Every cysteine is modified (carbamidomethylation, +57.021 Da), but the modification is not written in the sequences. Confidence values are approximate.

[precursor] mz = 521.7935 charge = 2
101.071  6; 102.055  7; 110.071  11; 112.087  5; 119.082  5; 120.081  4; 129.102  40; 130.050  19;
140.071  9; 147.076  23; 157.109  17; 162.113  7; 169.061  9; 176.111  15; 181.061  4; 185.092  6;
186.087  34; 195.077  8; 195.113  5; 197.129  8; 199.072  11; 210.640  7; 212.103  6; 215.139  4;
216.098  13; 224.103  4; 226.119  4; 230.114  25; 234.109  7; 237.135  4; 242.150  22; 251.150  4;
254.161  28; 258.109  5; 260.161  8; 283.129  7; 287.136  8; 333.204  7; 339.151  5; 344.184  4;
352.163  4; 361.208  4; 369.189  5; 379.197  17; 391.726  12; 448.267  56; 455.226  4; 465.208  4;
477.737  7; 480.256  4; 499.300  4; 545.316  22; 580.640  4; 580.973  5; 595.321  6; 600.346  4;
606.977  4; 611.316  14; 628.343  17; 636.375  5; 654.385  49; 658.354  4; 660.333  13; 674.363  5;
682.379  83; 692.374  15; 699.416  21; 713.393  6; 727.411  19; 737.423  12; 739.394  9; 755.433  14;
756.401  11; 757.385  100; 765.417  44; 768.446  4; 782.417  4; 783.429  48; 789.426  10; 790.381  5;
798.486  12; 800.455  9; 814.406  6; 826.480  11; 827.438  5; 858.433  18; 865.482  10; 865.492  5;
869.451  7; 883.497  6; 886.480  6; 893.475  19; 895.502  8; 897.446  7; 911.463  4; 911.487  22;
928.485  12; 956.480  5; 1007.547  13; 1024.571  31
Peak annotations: Imm-Q = 101.071 | Imm-H = 110.071 | Imm-R-NH3 = 112.087 | b(2)-NH3 = 237.135 | y(2)-H2O = 242.150 | b(2) = 254.161 | y(2) = 260.161 | b(3)-H2O = 333.204 | y(3)-NH3 = 344.184 | y(3) = 361.208 | b(4) = 448.267 | y(4)-H2O = 480.256 | b(5) = 545.316 | y(5) = 595.321 | a(6) = 654.385 | y(6)-H2O = 674.363 | b(6) = 682.379 | y(6) = 692.374 | a(7) = 755.433 | b(7)-H2O = 765.417 | b(7) = 783.429 | y(7) = 789.426 | y(8)-NH3 = 869.451 | a(8) = 883.497 | y(8) = 886.480 | b(8)-H2O = 893.475 | b(8) = 911.487
First choice: RPPPPHTQL
Confidence: near certain, 99%
Calculated mass: 1041.5720 Da
Matched intensity: 39%
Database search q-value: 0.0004
Protein match: Putative ATP synthase subunit f, mitochondrial (R53.4, Q22021)
Location: 5-13

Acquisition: Organism: Caenorhabditis elegans. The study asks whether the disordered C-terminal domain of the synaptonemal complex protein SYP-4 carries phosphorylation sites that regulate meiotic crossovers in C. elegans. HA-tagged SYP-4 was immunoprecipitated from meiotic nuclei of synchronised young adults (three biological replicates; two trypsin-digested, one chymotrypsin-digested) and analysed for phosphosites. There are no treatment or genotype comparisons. For digestion, chymotrypsin was used.